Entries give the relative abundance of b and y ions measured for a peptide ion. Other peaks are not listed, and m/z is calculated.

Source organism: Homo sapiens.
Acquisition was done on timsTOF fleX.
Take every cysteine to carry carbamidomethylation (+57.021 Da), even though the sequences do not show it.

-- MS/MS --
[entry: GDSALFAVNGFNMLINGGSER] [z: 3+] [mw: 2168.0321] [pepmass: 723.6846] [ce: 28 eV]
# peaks
[310.143, 58] [y6^2]
[505.237, 100] [y5]
[591.277, 35] [b6]
[619.279, 54] [y6]
[732.363, 40] [y7]
[754.370, 38] [y14^2]
[761.383, 46] [b8]
[789.888, 50] [y15^2]
[845.448, 68] [y8]
[863.422, 35] [y16^2]
[976.488, 33] [y9]

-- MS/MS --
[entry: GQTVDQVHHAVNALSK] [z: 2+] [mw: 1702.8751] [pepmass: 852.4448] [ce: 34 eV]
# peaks
[234.145, 83] [y2]
[347.229, 84] [y3]
[501.230, 95] [b5]
[532.309, 41] [y5]
[702.414, 14] [y7]
[728.357, 88] [b7]
[839.473, 99] [y8]
[865.416, 96] [b8]
[976.532, 59] [y9]
[1002.475, 45] [b9]
[1073.512, 100] [b10]
[1172.581, 67] [b11]
[1318.686, 50] [y12]
[1357.661, 41] [b13]
[1470.745, 12] [b14]

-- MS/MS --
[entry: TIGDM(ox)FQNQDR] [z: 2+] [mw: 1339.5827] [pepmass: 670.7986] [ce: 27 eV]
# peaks
[387.187, 93] [b4]
[418.204, 71] [y3]
[532.247, 62] [y4]
[534.223, 59] [b5]
[660.306, 70] [y5]
[807.374, 77] [y6]
[809.350, 73] [b7]
[923.393, 62] [b8]
[954.410, 100] [y7]
[1069.437, 77] [y8]
[1126.458, 58] [y9]

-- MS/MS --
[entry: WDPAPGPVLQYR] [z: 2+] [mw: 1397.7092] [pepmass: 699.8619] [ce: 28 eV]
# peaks
[399.166, 37] [b3]
[470.203, 51] [b4]
[579.325, 24] [y4]
[832.468, 100] [y7]
[929.520, 57] [y8]
[1097.610, 47] [y10]

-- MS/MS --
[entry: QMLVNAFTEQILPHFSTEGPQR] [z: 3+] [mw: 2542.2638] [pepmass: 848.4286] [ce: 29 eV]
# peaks
[373.190, 100] [b3]
[578.281, 69] [y10^2]
[586.294, 50] [y5]
[634.823, 61] [y11^2]
[657.339, 55] [b6]
[870.439, 64] [y15^2]
[905.455, 31] [b8]
[943.973, 59] [y16^2]
[979.492, 9] [y17^2]
[1034.498, 9] [b9]
[1036.513, 19] [y18^2]
[1086.048, 70] [y19^2]
[1142.590, 70] [y20^2]
[1155.554, 40] [y10]
[1268.638, 56] [y11]

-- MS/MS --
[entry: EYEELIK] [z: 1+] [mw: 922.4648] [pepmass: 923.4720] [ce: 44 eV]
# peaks
[373.281, 100] [y3]
[422.156, 62] [b3]
[502.324, 31] [y4]
[551.198, 51] [b4]
[631.366, 31] [y5]
[664.282, 44] [b5]
[777.367, 36] [b6]
[794.429, 46] [y6]

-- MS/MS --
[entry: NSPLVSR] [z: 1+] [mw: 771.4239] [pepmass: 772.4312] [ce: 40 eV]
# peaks
[262.151, 100] [y2]
[412.219, 100] [b4]
[474.303, 62] [y4]
[511.287, 88] [b5]
[571.356, 76] [y5]
[598.320, 58] [b6]

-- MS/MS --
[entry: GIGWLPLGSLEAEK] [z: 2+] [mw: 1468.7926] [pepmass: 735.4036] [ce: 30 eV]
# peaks
[228.134, 32] [b3]
[414.214, 48] [b4]
[476.235, 5] [y4]
[527.298, 63] [b5]
[589.319, 44] [y5]
[624.350, 16] [b6]
[676.351, 24] [y6]
[733.373, 14] [y7]
[737.434, 4] [b7]
[794.456, 8] [b8]
[846.457, 21] [y8]
[943.509, 100] [y9]
[1056.594, 51] [y10]
[1242.673, 20] [y11]
[1299.694, 9] [y12]

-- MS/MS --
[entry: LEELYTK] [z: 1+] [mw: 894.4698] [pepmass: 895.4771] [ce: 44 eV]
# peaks
[248.160, 44] [y2]
[372.177, 100] [b3]
[411.224, 18] [y3]
[485.261, 65] [b4]
[524.308, 17] [y4]
[648.324, 46] [b5]
[653.350, 65] [y5]
[749.372, 52] [b6]
[782.393, 15] [y6]